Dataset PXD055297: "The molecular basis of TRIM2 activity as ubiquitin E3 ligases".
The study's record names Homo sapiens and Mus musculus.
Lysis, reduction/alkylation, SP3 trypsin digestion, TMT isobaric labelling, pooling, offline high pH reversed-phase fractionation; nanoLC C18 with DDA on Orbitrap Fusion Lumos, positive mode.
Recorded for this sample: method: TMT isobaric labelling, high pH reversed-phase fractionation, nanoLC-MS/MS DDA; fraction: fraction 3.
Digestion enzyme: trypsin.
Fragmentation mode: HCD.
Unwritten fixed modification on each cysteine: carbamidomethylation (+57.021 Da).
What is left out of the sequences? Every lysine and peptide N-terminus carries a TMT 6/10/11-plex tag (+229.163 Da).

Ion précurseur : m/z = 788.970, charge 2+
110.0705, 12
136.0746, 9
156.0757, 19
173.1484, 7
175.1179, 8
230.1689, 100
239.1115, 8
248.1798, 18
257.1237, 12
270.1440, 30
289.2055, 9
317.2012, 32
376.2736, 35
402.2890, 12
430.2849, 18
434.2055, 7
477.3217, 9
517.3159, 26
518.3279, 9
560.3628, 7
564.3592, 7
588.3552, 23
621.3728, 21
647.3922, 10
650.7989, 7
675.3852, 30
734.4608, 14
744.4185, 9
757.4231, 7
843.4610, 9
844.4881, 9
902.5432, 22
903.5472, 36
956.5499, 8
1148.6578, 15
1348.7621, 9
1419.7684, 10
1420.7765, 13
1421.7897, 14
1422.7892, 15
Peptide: SLSASPALGSTK
Confidence: 0.99
Also possible: none
Modified residues: only the fixed ones; Formula: C63[13C]8H123N15[15N]2O22; Monoisotopic mass: 1575.9238 Da; Matched intensity: 58%; Cleavages seen: 10 of 11; Neutral mass: 1575.925 Da; Residues whose order the peaks leave open: P6-A7
Fragment ions: 230.1689 [whole tag], 289.2055 [a1], 317.2012 [b1], 376.2736 [y1], 402.2890 [a2], 430.2849 [b2], 477.3217 [y2], 517.3159 [b3], 560.3628 [a4], 564.3592 [y3], 588.3552 [b4], 621.3728 [y4], 647.3922 [a5], 675.3852 [b5], 734.4608 [y5], 843.4610 [b7], 902.5432 [y7], 956.5499 [b8]